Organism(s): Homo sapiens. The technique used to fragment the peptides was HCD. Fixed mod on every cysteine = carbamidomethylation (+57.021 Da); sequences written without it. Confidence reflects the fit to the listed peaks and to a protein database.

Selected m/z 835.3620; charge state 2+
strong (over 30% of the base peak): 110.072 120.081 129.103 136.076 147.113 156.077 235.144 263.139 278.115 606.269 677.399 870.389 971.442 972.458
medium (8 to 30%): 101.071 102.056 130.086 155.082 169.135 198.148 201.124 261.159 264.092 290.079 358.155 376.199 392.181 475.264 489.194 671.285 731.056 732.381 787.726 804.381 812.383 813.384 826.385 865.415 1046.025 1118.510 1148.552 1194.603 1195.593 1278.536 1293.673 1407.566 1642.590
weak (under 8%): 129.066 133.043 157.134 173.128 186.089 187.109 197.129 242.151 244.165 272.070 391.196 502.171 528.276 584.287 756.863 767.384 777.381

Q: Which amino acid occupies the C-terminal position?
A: It is histidine (H).

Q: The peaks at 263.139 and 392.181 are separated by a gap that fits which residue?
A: Gap: 129.042 | Match: glutamate (E) | Residue mass: 129.043

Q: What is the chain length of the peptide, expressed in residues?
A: Residues: 14.

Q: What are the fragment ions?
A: y1 +H (156.077), y3 +AM (358.155), y4 +M (489.194), y7 +PNI (813.384), y8 +G (870.389), y9 +T (971.442), y10 +F (1118.510), y11 +C (1278.536), y12 +E (1407.566), b2 +YV (263.139), b3 +E (392.181), a2 (235.144), internal GP (155.082), internal EC-H2O (272.070), internal EC (290.079), imm(E) (102.056), imm(H) (110.072), imm(F) (120.081), imm(C(cam)) (133.043), imm(Y) (136.076)

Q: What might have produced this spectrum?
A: YVECFTGPNIMAMH (confidence 0.99)

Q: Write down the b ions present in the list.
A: b2 and b3.

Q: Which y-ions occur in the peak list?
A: y1, y3, y4, y7, y8, y9, y10, y11 and y12.